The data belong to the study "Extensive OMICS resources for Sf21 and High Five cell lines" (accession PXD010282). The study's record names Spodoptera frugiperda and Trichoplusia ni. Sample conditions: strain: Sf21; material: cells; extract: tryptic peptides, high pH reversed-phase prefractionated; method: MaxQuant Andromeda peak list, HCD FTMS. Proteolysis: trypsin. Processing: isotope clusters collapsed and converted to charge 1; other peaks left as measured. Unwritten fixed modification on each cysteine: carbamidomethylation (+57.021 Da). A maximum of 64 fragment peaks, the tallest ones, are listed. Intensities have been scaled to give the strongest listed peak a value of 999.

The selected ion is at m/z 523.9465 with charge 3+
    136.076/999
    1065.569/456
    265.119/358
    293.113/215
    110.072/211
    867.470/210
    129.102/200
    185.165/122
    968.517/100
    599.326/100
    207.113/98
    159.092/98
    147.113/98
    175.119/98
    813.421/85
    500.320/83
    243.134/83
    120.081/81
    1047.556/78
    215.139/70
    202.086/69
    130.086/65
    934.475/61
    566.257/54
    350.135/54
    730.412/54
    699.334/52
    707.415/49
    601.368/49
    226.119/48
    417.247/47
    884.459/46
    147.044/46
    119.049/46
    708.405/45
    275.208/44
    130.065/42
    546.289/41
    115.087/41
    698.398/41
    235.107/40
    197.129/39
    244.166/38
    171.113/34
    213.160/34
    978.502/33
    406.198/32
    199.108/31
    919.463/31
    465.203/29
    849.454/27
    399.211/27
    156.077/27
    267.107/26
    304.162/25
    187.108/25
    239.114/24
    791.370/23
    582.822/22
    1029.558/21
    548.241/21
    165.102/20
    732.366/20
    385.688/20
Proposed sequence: YELVPTHETPQKK, probability 99%
Modifications: none | Error: -1.4 ppm | Share of listed intensity explained: 70% | Bond coverage: 10 of 12 | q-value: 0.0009
Assigned peaks: 136.076 [imm. Y]; 1065.569 [y9]; 265.119 [a2]; 293.113 [b2]; 110.072 [imm. H]; 867.470 [y7]; 129.102 [y1-18]; 185.165 [LV-28 internal]; 968.517 [y8]; 147.113 [y1]; 500.320 [y4]; 243.134 [EL internal]; 1047.556 [y9-18]; 215.139 [EL-28 internal]; 130.086 [y1-17]; 566.257 [PTHET internal]; 730.412 [y6]; 601.368 [y5]; 226.119 [PQ internal]; 275.208 [y2]; 197.129 [VP internal]; 171.113 [PT-28 internal]; 213.160 [LV internal]; 406.198 [b3]; 199.108 [PT internal]; 849.454 [y7-18]; 267.107 [HE internal]; 239.114 [TH internal]; 582.822 [y10^2]